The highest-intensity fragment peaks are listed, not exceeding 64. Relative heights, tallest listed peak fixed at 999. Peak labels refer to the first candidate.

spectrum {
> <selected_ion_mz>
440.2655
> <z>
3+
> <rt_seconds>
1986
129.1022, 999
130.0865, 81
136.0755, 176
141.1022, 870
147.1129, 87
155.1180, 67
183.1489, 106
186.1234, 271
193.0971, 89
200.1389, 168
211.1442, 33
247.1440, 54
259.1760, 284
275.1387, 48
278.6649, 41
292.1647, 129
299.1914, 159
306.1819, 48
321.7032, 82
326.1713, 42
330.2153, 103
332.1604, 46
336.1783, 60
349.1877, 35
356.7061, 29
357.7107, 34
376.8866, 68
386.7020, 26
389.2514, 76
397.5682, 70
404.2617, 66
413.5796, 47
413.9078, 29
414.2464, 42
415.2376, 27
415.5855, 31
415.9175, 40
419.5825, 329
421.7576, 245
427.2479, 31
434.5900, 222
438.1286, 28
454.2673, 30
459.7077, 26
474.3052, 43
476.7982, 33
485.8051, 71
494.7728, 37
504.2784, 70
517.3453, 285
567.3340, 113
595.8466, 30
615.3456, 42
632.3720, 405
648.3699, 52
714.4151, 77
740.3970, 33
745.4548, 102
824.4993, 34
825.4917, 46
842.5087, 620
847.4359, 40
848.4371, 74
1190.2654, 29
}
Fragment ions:
y1-H2O	129.1022
y7	842.5087
y5	632.3720
y4	517.3453
y4++	259.1760
b1	186.1234
y7++	421.7576
p-NH3+++	434.5900
imm Y	136.0755
internal-YK	292.1647
y9++	567.3340
internal-PL-CO	183.1489
y6	745.4548
y1	147.1129
y1-NH3	130.0865
y8++	485.8051
y3	404.2617
b2-NH3	332.1604
internal-PLD	326.1713
y5-NH3	615.3456
b4-H2O++	278.6649
b2	349.1877
y7-H2O	824.4993
internal-PL	211.1442
y8-H2O++	476.7982
internal-KPLD	454.2673
Ranked matches: {"(cam)-KYKPLDLRTK": "low, 60%", "K(cam)YKPLDLRTK": "very low, 25%"}
From protein: Large ribosomal subunit protein uL29 (LOC113501556, A0A7E5WEG5)
Position in protein: 77-86

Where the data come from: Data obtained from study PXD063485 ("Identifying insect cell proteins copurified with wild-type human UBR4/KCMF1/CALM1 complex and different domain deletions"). The sample under study is from Trichoplusia ni. Sample details: strain: High Five cells; material: purified recombinant human UBR4/KCMF1/CALM1 complex with copurified insect proteins; extract: HisTrap affinity and size-exclusion purification. enzyme=trypsin. The instrument was Orbitrap Exploris 480, and the fragmentation method was HCD.